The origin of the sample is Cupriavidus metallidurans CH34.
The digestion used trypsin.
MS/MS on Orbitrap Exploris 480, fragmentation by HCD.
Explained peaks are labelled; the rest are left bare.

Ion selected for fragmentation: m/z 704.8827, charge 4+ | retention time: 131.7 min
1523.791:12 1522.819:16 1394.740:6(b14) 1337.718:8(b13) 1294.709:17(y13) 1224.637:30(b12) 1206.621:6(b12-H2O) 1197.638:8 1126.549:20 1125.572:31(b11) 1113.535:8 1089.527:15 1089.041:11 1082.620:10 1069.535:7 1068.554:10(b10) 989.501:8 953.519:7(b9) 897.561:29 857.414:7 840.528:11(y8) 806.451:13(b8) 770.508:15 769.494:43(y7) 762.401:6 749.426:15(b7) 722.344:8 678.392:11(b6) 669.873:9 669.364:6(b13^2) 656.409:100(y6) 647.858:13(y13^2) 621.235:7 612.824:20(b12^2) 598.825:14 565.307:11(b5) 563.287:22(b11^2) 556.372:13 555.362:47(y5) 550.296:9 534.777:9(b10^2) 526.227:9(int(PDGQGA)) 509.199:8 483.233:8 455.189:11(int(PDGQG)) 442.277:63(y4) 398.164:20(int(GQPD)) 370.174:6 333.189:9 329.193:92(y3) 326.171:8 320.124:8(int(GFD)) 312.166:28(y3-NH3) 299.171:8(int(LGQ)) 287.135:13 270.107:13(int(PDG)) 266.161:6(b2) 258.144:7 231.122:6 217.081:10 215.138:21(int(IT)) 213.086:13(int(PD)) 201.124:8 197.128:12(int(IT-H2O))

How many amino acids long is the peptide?
28 residues.

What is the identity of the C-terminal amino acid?
Arginine, R.

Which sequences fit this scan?
  KHADILAGFDGVLGQPDGQGAITLLPGR: near certain, 99%

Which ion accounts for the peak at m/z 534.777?
The ion at m/z 534.777 is b10^2, corresponding to the first 10 residues (KHADILAGFD), charge 2+.

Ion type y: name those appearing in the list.
y3, y4, y5, y6, y7, y8 and y13.

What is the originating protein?
Nucleoside diphosphate hydrolase protein (NUDIX) (Rmet_2237, Q1LL60), residues 49 to 76.

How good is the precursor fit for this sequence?
Calculation gives m/z 704.8818, hence an error of +1.3 ppm.